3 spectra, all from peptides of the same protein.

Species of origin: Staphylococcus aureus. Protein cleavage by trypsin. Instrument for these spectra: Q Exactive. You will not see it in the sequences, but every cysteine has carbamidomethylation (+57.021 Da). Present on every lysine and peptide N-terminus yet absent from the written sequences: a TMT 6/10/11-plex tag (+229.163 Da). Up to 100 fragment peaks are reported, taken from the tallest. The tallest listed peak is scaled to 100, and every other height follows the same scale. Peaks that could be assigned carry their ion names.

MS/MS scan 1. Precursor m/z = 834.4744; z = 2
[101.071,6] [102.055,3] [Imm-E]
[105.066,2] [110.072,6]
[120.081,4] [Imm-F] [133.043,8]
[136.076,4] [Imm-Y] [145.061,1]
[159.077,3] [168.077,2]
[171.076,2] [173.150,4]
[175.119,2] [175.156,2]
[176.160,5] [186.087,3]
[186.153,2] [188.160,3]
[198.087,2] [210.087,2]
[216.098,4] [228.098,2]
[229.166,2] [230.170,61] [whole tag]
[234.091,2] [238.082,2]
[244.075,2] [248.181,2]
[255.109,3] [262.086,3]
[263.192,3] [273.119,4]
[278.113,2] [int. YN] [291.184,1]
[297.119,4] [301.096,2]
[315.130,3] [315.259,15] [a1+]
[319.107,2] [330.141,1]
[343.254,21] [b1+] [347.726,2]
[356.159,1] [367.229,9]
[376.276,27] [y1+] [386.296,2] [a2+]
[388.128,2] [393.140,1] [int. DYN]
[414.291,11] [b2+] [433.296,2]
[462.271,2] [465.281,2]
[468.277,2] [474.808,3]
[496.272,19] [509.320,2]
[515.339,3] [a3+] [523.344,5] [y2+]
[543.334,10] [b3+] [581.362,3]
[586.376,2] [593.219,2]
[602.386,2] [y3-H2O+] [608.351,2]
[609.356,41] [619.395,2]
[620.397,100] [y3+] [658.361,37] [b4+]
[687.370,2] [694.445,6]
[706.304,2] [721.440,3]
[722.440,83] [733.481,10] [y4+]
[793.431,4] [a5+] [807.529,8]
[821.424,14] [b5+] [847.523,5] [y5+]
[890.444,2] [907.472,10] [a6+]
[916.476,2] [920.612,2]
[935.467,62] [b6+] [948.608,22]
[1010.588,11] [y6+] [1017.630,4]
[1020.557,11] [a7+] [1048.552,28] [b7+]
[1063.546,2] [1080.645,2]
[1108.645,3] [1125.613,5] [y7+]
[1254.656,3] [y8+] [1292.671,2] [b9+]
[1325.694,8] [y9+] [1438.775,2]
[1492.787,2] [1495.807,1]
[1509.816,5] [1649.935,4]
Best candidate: IAEDYNIPFK, 99%

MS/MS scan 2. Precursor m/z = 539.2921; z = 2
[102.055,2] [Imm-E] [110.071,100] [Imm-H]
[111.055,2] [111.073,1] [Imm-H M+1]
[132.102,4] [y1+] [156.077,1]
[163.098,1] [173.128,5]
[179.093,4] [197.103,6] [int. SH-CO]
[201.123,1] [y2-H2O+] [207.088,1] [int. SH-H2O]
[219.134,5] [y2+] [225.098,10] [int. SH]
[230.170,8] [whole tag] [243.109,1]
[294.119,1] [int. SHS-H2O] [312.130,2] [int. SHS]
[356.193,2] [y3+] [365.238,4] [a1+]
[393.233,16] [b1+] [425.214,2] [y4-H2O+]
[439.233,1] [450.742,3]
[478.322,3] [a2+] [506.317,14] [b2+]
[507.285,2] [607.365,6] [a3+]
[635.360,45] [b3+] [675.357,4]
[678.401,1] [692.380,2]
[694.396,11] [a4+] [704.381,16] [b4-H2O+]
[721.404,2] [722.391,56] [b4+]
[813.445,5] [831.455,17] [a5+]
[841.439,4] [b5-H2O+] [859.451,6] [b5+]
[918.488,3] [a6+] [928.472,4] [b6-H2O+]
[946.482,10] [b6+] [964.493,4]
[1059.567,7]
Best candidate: YIESHSI, 99%

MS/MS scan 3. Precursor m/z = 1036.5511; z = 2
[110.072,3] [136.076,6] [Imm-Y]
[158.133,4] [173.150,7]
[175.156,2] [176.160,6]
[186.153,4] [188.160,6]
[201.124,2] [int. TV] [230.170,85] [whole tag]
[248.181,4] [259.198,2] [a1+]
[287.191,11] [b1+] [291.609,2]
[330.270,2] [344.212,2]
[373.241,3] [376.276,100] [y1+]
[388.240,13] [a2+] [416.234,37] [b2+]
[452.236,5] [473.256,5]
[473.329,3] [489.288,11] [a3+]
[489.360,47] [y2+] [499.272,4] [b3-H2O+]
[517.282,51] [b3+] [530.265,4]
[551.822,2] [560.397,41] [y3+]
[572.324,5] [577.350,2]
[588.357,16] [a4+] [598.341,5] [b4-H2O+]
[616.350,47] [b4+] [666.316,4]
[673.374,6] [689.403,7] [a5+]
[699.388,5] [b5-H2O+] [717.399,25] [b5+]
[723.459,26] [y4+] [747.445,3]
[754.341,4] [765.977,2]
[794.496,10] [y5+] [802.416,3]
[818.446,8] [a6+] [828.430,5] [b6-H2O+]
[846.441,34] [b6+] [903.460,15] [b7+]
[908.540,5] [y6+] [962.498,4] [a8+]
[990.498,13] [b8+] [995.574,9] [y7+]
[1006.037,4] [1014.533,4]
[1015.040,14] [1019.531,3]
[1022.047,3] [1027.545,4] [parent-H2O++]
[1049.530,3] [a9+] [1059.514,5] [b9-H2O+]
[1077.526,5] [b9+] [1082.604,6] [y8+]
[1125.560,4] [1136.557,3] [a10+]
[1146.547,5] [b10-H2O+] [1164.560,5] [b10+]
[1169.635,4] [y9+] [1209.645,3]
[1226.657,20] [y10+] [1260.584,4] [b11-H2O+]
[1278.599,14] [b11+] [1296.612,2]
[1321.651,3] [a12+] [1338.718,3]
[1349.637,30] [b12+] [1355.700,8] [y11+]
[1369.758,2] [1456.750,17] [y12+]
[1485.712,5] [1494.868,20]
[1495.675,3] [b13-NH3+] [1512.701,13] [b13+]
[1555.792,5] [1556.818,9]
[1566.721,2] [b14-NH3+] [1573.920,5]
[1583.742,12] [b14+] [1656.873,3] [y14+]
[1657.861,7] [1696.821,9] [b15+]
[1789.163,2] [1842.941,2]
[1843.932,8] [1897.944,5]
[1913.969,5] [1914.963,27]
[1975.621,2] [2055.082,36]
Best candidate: GETVTEGSSSNAYAIK, 99%

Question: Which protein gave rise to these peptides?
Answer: D-alanine aminotransferase (dat, P63511).

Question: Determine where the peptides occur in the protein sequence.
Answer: GETVTEGSSSNAYAIK (173-188), IAEDYNIPFK (213-222), YIESHSI (276-282).

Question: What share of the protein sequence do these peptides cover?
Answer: Coverage by residue: 33 of 282 (12%).